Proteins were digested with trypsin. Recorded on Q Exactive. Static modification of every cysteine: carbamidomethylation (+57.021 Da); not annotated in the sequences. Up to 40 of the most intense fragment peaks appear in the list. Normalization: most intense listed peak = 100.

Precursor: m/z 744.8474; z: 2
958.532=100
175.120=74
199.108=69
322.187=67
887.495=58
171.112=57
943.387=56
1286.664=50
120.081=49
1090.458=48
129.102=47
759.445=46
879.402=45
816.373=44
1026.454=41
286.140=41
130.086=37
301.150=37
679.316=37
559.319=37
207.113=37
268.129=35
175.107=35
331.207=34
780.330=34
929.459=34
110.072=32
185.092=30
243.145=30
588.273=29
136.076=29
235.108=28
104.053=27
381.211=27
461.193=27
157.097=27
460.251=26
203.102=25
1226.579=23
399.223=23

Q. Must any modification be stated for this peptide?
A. Yes. Present: oxidation on M9.

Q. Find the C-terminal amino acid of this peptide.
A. Arginine (R).

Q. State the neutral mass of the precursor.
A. Neutral mass: 1487.680 Da; formula: (m/z − 1.00728) × 2.

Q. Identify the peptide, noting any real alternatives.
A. TPSLFYQGM(ox)EGSR, probability 90%

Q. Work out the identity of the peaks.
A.
104.053: imm(M)
120.081: imm(F)
136.076: imm(Y)
171.112: a2
175.120: y1
199.108: b2
268.129: b3-H2O
286.140: b3
381.211: b4-H2O
399.223: b4
588.273: y6-CH4SO
780.330: y7
943.387: y8
1090.458: y9
1226.579: y11-CH4SO

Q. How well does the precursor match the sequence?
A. Compared with the calculated m/z (744.8430), the error amounts to +5.9 ppm.

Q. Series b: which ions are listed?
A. b2, b3 and b4.